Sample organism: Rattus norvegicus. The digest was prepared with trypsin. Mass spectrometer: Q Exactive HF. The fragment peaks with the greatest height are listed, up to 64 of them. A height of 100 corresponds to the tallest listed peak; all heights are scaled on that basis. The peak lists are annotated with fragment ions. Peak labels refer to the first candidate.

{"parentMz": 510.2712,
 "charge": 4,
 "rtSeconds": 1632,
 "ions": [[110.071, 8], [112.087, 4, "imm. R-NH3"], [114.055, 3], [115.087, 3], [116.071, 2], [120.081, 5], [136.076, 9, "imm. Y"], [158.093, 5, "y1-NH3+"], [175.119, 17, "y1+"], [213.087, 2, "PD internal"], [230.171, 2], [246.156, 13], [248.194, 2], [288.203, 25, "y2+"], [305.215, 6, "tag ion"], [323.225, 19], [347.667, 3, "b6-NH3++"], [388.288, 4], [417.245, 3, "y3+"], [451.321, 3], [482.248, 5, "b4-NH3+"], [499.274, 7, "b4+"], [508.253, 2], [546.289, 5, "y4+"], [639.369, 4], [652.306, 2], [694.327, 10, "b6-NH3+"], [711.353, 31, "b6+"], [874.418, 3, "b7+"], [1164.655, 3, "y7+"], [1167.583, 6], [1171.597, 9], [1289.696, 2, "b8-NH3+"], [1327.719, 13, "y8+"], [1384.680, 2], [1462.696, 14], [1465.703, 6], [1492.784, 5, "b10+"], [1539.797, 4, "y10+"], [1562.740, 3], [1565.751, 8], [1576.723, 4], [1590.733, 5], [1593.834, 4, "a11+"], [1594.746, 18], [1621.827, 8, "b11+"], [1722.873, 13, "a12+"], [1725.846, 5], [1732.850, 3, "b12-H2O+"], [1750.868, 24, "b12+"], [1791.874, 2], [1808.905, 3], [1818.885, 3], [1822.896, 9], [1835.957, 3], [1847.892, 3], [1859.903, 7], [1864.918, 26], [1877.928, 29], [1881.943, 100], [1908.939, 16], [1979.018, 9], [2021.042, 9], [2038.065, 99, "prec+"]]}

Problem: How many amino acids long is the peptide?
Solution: Number of residues: 14.

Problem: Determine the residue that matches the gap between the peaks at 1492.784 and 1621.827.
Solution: Difference 129.043, in line with glutamate (E) (residue mass 129.043).

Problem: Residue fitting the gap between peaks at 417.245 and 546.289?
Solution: That is a gap of 129.044, so it matches glutamate (E) (residue mass 129.043).

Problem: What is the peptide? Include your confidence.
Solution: RGERPDYK[+304.2071]GEEELR - confident

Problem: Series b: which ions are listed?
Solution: b4, b6, b7, b10, b11 and b12.